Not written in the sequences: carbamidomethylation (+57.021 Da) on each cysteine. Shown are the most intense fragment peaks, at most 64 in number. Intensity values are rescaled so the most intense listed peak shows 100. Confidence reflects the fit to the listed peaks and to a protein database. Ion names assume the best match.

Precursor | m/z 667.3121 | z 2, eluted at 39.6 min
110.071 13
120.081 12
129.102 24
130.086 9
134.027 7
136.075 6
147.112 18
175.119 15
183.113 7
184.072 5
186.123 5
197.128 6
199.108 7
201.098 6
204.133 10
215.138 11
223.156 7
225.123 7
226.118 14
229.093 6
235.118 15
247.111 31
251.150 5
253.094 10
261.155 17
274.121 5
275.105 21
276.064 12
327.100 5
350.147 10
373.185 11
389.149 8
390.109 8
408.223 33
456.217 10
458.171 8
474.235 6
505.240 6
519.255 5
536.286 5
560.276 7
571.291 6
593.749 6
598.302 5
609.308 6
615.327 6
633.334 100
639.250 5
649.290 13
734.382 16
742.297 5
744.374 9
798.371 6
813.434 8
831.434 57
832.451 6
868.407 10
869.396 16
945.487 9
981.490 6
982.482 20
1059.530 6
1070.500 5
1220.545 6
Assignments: 120.081 [immonium F]; 129.102 [y1-H2O]; 130.086 [y1-NH3]; 147.112 [y1]; 186.123 [y2-H2O]; 199.108 [internal-PT]; 204.133 [y2]; 226.118 [internal-PQ]; 261.155 [y3]; 274.121 [b2]; 276.064 [internal-CN[+0.9840]]; 373.185 [internal-PQF]; 389.149 [b3]; 390.109 [internal-CN[+0.9840]N]; 408.223 [y4]; 474.235 [internal-TPQF]; 519.255 [y5-NH3]; 536.286 [y5]; 633.334 [y6]; 734.382 [y7]; 831.434 [y8]
Ranking:
#1 LCN[+0.9840]NPTPQFGGK: near certain
Modifications: deamidation on N3
Calculated mass: 1332.6132 Da
Explained intensity: 50%
Protein: Thrombospondin-1 (THBS1, P07996)
Residues: 518-529
Species: Homo sapiens
Precursor neutral mass: 1332.610 Da

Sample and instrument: The sample derives from Homo sapiens. Digested with trypsin. Ion dissociation was performed by HCD.